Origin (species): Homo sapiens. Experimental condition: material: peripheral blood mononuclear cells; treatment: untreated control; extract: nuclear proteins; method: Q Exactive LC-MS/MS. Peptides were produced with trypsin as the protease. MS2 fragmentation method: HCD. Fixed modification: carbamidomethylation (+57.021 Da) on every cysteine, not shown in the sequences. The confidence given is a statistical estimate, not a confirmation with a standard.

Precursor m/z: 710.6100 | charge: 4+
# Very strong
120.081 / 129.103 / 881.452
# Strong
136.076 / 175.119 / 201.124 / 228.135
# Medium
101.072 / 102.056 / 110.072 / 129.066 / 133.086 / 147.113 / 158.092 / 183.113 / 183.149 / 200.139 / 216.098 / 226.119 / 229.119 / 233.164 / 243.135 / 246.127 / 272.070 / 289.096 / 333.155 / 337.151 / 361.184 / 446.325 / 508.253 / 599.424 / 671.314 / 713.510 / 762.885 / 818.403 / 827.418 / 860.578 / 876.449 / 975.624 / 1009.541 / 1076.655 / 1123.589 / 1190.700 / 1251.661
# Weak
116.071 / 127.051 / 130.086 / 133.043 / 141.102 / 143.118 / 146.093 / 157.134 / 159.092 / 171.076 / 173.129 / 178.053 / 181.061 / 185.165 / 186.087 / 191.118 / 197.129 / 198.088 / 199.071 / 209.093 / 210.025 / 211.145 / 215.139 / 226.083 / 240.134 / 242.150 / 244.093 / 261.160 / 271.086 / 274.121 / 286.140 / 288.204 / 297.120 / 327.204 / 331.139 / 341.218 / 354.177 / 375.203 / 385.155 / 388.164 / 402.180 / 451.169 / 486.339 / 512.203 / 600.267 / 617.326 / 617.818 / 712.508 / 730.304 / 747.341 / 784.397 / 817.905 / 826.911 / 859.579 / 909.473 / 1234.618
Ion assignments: 175.119 -> y1 | 361.184 -> y3 | 508.253 -> y4 | 671.314 -> y5 | 784.397 -> y6 | 881.452 -> y7 | 1009.541 -> y8 | 1123.589 -> y9 | 375.203 -> y9(3+) | 1251.661 -> y10 | 762.885 -> y12(2+) | 826.911 -> y13(2+) | 876.449 -> y14(2+) | 286.140 -> b3 | 600.267 -> b6 | 747.341 -> b7 | 158.092 -> y1-NH3 | 1234.618 -> y10-NH3 | 617.326 -> y10-H2O(2+) | 617.818 -> y10-NH3(2+) | 817.905 -> y13-H2O(2+) | 818.403 -> y13-NH3(2+) | 512.203 -> b5-NH3 | 730.304 -> b7-NH3 | 333.155 -> internal NAF | 341.218 -> internal LVQ | 388.164 -> internal VQC | 402.180 -> internal QCI | 101.072 -> imm(Q) | 102.056 -> imm(E) | 120.081 -> imm(F) | 133.043 -> imm(C(cam)) | 136.076 -> imm(Y) | 827.418 -> y13(2+) 13C
Leading candidate: GDLENAFLN(+0.98)LVQCIQNKPLYFADR - uncertain or GDLENAFLNLVQCIQNKPLYFADR at M+1 - uncertain or GDLEN(+0.98)AFLNLVQCIQNKPLYFADR - outside chance
Source protein: Annexin A2 (ANXA2, P07355)
Location: 250-273
Species: Homo sapiens
Measured neutral mass: 2838.411 Da